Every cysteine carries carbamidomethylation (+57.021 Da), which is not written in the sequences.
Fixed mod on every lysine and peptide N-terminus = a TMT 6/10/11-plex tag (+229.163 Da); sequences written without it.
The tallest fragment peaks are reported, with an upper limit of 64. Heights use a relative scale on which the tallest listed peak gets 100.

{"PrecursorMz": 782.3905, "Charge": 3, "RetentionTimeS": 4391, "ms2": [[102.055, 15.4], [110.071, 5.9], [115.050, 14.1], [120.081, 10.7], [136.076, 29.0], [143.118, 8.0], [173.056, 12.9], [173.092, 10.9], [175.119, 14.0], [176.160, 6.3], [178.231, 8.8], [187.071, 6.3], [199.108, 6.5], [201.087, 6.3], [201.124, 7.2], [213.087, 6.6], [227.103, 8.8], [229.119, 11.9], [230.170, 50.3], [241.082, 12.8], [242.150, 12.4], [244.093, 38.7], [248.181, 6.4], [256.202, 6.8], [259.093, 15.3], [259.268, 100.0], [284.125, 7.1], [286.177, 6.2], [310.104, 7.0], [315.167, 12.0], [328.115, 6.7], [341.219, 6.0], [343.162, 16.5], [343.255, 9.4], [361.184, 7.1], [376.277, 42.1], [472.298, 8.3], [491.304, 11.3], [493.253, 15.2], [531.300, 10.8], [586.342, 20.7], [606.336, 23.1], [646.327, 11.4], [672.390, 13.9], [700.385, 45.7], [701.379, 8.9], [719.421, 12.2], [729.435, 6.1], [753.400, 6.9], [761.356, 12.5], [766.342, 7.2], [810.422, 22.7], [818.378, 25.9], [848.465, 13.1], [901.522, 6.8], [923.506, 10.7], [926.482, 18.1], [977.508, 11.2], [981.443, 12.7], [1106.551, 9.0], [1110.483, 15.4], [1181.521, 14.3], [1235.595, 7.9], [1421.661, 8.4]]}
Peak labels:
  102.055 E immonium
  120.081 F immonium
  136.076 Y immonium
  230.170 cleaved tag
  376.277 y1
  491.304 y2
  531.300 b3
  606.336 y3
  646.327 b4
  753.400 y4
  761.356 b5
  810.422 y5
  818.378 b6
  923.506 y6
  981.443 b7
  1110.483 b8
  1181.521 b9
Putative IDs:
  TAEN(+0.98)DGYEAIQLGFDDK - 99%
Modified residues: deamidation on N4
Precursor error: +0.9 ppm
Cleavages seen: 13 of 16
Protein's organism: Bacillus subtilis
Residues whose order the peaks leave open: T1-E3, I10-Q11

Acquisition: Material from Bacillus subtilis PY79 was analysed. Digestion: trypsin. The instrument was Orbitrap Fusion.